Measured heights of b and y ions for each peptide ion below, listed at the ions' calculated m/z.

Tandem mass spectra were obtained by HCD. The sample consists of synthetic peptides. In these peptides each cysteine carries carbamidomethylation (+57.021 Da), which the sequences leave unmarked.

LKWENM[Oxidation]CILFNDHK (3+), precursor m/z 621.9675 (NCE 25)
(147.113, 9%) y1 | (242.186, 24%) b2 | (284.172, 5%) y2 | (330.659, 4%) y5^2 | (387.201, 8%) y6^2 |
(409.697, 5%) b6^2 | (489.712, 7%) b7^2 | (513.242, 5%) y4 | (546.254, 4%) b8^2 | (557.308, 8%) b4 |
(654.297, 14%) y10^2 | (660.310, 70%) y5 | (718.818, 5%) y11^2 | (773.394, 83%) y6 | (811.858, 100%) y12^2 |
(875.906, 5%) y13^2 | (886.478, 6%) y7 | (978.417, 26%) b7 | (1091.501, 7%) b8

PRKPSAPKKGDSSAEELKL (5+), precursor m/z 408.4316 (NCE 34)
(132.102, 28%) y1 | (191.632, 6%) b3^2 | (240.158, 5%) b4^2 | (254.161, 30%) b2 | (260.197, 100%) y2 |
(283.674, 5%) b5^2 | (319.193, 47%) b6^2 | (367.719, 9%) b7^2 | (373.281, 36%) y3 | (382.256, 27%) b3 |
(388.228, 9%) b11^3 | (417.239, 11%) b12^3 | (431.767, 7%) b8^2 | (446.249, 18%) b13^3 | (469.928, 10%) b14^3 |
(495.814, 6%) b9^2 | (502.324, 23%) y4 | (566.341, 5%) b5 | (581.838, 17%) b11^2 | (625.354, 14%) b12^2 |
(631.366, 11%) y5 | (637.378, 47%) b6 | (668.870, 9%) b13^2 | (701.383, 4%) y13^2 | (704.389, 7%) b14^2 |
(862.526, 6%) b8

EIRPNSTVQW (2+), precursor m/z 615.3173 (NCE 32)
(205.097, 100%) y1 | (333.156, 18%) y2 | (399.235, 14%) b3 | (610.331, 9%) b5 | (697.363, 10%) b6 |
(798.410, 58%) b7 | (831.400, 6%) y7 | (897.479, 93%) b8 | (1025.537, 85%) b9

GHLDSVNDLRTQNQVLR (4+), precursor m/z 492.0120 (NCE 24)
(175.119, 5%) y1 | (194.139, 1%) y3^2 | (195.088, 6%) b2 | (258.169, 2%) y4^2 | (288.203, 24%) y2 |
(305.153, 4%) b6^2 | (308.172, 4%) b3 | (315.190, 2%) y5^2 | (362.175, 3%) b7^2 | (387.271, 32%) y3 |
(414.902, 1%) y10^3 | (419.688, 4%) b8^2 | (423.199, 4%) b4 | (452.916, 8%) y11^3 | (476.230, 3%) b9^2 |
(484.239, 6%) b13^3 | (507.794, 15%) y8^2 | (510.231, 48%) b5 | (515.330, 7%) y4 | (526.925, 3%) b14^3 |
(554.281, 4%) b10^2 | (564.336, 35%) y9^2 | (604.805, 5%) b11^2 | (609.299, 23%) b6 | (621.849, 46%) y10^2 |
(629.373, 5%) y5 | (668.834, 8%) b12^2 | (678.871, 100%) y11^2 | (723.342, 2%) b7 | (725.855, 8%) b13^2 |
(789.885, 4%) b14^2 | (838.369, 5%) b8